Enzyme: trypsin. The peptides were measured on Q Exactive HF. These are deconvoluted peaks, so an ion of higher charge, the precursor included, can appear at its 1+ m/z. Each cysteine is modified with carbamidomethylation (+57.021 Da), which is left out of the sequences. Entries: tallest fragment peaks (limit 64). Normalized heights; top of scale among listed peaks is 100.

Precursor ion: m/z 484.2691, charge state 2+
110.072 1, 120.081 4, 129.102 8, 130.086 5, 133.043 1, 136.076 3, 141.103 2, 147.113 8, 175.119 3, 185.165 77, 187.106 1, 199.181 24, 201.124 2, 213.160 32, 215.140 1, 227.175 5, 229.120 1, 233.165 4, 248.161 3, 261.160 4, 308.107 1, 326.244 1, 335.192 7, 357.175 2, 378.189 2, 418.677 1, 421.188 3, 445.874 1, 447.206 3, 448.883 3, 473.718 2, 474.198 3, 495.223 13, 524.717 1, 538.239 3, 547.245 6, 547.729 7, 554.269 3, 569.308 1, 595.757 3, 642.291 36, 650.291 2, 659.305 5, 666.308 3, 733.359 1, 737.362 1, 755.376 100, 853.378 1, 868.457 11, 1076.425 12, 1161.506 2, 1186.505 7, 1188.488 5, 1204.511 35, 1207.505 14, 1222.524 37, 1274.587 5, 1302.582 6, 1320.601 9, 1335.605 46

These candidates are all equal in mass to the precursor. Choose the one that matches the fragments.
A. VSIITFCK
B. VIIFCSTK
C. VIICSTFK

B = VIIFCSTK.

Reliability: 99%
Identified fragments: y1 147.113; y2 248.161; y3 335.192; y4 495.223; y5 642.291; y6 755.376; y6(2+) 378.189; y7 868.457; b2 213.160; b3 326.244; y1-H2O 129.102; y1-NH3 130.086; y6-H2O 737.362; a2 185.165; int(II-CO) 199.181; int(II) 227.175; int(IF-CO) 233.165; int(IF) 261.160; int(FC) 308.107; int(IFC) 421.188; imm(F) 120.081; imm(C(cam)) 133.043